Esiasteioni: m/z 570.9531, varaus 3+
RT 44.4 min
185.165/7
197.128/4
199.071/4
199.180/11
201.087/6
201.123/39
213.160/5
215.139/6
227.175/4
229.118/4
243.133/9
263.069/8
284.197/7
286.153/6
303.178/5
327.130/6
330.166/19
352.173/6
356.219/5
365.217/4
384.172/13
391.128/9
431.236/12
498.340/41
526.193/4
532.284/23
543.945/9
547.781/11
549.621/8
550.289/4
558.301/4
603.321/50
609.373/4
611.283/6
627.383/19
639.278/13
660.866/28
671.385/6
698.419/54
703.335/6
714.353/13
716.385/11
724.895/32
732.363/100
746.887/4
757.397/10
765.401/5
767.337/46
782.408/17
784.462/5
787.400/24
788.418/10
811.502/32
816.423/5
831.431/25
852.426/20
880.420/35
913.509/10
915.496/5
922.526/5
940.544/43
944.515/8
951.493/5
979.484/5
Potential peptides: unknown

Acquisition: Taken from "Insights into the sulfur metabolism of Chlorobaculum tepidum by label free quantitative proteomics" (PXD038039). Material from Chlorobaculum tepidum TLS was analysed. Label-free proteomics of the green sulfur bacterium Chlorobaculum tepidum at different metabolic states: sulfur production (10 h), start (20 h) and end (40 h) of sulfur consumption after incubation. Whole cell lysates and purified extracellular sulfur globules were analysed. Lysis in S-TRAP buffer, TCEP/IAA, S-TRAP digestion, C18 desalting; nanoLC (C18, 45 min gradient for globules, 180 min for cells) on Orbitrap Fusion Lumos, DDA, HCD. Proteolytic enzyme: trypsin. The fragmentation method was HCD.